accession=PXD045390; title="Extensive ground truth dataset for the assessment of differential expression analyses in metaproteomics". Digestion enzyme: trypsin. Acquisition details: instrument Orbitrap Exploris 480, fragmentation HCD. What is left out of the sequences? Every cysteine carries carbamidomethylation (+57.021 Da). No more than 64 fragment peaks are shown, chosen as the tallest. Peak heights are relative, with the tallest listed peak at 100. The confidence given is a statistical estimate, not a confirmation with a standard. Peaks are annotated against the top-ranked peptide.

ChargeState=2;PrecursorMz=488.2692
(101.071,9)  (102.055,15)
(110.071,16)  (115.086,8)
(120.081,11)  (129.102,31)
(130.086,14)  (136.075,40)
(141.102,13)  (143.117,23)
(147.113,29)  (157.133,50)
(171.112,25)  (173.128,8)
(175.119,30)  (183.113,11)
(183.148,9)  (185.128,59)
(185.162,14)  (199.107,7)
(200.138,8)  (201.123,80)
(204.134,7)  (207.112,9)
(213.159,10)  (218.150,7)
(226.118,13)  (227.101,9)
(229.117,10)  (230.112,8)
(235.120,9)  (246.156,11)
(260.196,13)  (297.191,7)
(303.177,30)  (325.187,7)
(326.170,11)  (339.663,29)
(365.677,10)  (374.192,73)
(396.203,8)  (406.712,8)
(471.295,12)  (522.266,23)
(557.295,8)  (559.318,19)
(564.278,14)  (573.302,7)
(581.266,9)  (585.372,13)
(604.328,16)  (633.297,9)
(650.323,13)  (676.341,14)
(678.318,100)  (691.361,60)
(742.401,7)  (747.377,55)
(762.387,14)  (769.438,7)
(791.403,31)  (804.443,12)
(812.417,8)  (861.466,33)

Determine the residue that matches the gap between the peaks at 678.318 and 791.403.
Observed difference: 113.085. Matching residue: leucine or isoleucine (L/I). Residue mass: 113.084.

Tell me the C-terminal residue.
Arginine, written R.

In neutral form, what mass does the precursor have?
Result 974.524 Da; calc: (m/z − 1.00728) × 2.

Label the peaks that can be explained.
m/z 175.119: y1
m/z 303.177: y2
m/z 581.266: y4
m/z 678.318: y5
m/z 339.663: y5++
m/z 791.403: y6
m/z 396.203: y6++
m/z 185.128: b2
m/z 157.133: a2
m/z 101.071: immonium Q
m/z 136.075: immonium Y

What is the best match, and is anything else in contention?
AILPYDQR
Confidence in the match: 95%
Probable co-eluting peptide: LGISSADIAK/2 at m/z 487.78, with y1 147.113, b2 171.112, y2 218.150, y6 604.328, y7 691.361, y8 804.443, y9 861.466